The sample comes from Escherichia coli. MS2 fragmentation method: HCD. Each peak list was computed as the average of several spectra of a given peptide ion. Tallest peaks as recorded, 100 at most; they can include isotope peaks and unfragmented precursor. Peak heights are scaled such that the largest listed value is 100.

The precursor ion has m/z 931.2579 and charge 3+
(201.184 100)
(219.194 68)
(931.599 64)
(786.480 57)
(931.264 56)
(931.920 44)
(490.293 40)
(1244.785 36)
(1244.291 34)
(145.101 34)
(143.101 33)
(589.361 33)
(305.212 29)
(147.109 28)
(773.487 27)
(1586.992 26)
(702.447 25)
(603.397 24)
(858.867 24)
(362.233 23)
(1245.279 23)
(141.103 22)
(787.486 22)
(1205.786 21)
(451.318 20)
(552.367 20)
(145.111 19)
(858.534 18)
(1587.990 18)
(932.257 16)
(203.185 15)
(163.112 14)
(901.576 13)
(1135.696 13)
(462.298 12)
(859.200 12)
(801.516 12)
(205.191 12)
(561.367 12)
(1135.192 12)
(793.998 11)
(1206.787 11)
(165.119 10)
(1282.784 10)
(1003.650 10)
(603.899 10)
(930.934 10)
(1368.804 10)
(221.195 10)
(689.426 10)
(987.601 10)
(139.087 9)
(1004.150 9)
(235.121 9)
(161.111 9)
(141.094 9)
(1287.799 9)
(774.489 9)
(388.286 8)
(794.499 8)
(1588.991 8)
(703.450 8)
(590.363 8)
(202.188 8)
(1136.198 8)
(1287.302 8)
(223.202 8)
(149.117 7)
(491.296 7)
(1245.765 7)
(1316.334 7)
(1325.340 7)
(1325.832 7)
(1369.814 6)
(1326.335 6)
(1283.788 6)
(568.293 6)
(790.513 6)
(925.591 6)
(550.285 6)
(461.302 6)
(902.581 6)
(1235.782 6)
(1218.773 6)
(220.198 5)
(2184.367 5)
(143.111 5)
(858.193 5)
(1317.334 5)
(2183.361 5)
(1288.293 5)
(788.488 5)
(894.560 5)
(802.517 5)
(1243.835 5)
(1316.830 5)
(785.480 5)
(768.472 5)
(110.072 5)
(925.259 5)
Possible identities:
1. [+304.2054]-GQVLAK[+304.2054]PGTIK[+304.2054]PHTK[+304.2054] (confidence 0.99)
Modifications: an iTRAQ 8-plex tag on the N-terminus, an iTRAQ 8-plex tag on K6, an iTRAQ 8-plex tag on K11 and an iTRAQ 8-plex tag on K15 | Bonds covered: 11 of 14
Fragment assignments: 931.60 precursor 3+ 13C, 786.48 y4, 931.26 precursor 3+, 931.92 precursor 3+ 13C2, 490.29 b2, 589.36 b3, 305.21 whole tag, 773.49 b5, 1586.99 y9, 702.45 b4, 603.40 b6 2+, 362.23 b1, 787.49 y4 13C, 1205.79 b6, 451.32 y1, 552.37 y2, 1587.99 y9 13C, 932.26 precursor 3+ 13C3, 462.30 a2, 801.52 int. PGTIK[+304.2054], 561.37 a3, 794.00 y9 2+, 1206.79 b6 13C, 1003.65 b11 2+, 603.90 b6 2+ 13C, 689.43 y3, 1004.15 b11 2+ 13C, 774.49 b5 13C, 794.50 y9 2+ 13C, 1588.99 y9 13C2, 703.45 b4 13C, 590.36 b3 13C, 491.30 b2 13C, 925.59 precursor-H2O 3+ 13C, 1218.77 y5, 788.49 y4 13C2, 802.52 int. PGTIK[+304.2054] 13C, 785.48 y9-NH3 2+, 768.47 y4-H2O, 110.07 imm(H), 925.26 precursor-H2O 3+